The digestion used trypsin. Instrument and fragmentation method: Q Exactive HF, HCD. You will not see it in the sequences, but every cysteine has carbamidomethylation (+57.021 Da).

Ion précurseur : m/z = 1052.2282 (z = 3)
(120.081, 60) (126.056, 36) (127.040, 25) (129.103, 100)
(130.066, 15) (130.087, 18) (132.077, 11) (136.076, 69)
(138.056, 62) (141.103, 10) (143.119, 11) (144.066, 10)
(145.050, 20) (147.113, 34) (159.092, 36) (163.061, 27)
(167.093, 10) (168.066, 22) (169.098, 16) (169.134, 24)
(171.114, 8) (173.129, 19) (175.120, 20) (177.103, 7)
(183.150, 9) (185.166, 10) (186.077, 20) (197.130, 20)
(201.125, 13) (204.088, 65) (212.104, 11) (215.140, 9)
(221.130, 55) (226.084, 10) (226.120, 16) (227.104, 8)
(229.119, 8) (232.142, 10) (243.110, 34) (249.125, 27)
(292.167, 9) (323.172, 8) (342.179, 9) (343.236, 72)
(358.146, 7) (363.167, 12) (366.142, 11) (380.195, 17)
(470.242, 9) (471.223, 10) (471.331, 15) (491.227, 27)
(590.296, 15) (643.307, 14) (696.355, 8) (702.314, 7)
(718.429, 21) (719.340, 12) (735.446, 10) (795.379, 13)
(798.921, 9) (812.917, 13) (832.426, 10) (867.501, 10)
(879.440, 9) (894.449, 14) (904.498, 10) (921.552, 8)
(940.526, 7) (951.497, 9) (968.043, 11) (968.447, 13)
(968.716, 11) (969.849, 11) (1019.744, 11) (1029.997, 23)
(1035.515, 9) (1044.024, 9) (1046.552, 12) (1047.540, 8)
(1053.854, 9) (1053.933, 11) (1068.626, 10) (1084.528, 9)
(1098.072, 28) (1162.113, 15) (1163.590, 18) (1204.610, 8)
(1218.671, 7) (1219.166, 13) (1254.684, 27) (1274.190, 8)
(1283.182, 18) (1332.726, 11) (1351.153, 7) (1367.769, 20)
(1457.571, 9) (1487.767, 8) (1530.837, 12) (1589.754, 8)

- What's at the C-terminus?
  Residue: lysine (K).

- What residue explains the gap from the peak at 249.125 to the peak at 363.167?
  Subtraction gives 114.042, which matches the residue mass of asparagine (N) (114.043).

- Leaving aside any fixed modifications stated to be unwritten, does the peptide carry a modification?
  None to report.

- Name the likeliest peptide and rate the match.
  TFNQVEIKPEMIGHYLGEFSVTYKPVK, probability 99%

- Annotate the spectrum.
  129.103 y1-H2O | 343.236 y3 | 136.076 imm Y | 120.081 imm F | 221.130 a2 | 147.113 y1 | 1098.072 y19++ | 1254.684 y11 | 491.227 b4 | 249.125 b2 | 1367.769 y12 | 130.087 y1-NH3 | 1283.182 y22++ | 1162.113 y20++ | 590.296 b5 | 471.331 y4 | 894.449 b15++ | 1219.166 y21++ iso1 | 812.917 b14++ | 1530.837 y13 | 719.340 b6 | 1046.552 parent-NH3+++ | 363.167 b3 | 1332.726 y23++ | 832.426 b7 | 471.223 internal NQVE | 735.446 y6 | 1068.626 y9 | 342.179 internal NQV | 1035.515 b18-NH3++ | 1044.024 b18++ | 921.552 y8 | 1274.190 y22-H2O++ | 1487.767 b13 | 702.314 b6-NH3 | 1218.671 y21++ | 358.146 internal PEM

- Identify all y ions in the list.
  y1, y3, y4, y6, y8, y9, y11, y12, y13, y19, y20, y21, y22 and y23.